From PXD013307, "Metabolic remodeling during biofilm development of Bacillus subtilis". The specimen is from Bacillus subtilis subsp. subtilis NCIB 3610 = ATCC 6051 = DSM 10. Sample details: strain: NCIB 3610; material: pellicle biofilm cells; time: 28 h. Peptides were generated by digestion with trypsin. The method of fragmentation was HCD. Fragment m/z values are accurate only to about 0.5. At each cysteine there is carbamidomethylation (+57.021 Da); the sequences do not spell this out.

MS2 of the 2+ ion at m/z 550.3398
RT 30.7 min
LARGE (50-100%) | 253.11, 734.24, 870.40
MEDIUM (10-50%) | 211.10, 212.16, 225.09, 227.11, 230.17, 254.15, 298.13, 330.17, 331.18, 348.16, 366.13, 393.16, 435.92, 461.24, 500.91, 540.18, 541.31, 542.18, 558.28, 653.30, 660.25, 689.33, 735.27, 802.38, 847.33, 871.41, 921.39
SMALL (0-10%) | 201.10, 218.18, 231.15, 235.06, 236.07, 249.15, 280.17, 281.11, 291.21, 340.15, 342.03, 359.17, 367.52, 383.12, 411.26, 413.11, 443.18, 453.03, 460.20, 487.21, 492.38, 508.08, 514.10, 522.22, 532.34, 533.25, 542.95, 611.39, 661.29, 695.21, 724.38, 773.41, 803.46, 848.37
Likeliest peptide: TKPISLEIAK
Confidence in the match: very strong
Modified residues: none | Formula: C50H90N12O15 | Calculated mass: 1098.6649 Da | Precursor mass error: +0.2 ppm | Share of listed intensity explained: 33% | Bonds covered: 6 of 9 | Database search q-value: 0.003 | Order taken from the database: T1-K2, S5-L6, A9-K10
Assignments: y2 +AK at 218.18 | y3 +I at 331.18 | y4 +E at 460.20 | y6 +SL at 660.25 | y7 +I at 773.41 | y8 +P at 870.40 | y8^2 at 435.92 | b2 +TK at 230.17 | y2-NH3 at 201.10 | y4-NH3 at 443.18 | b2-H2O at 212.16 | y6 M+1 at 661.29 | y8 M+1 at 871.41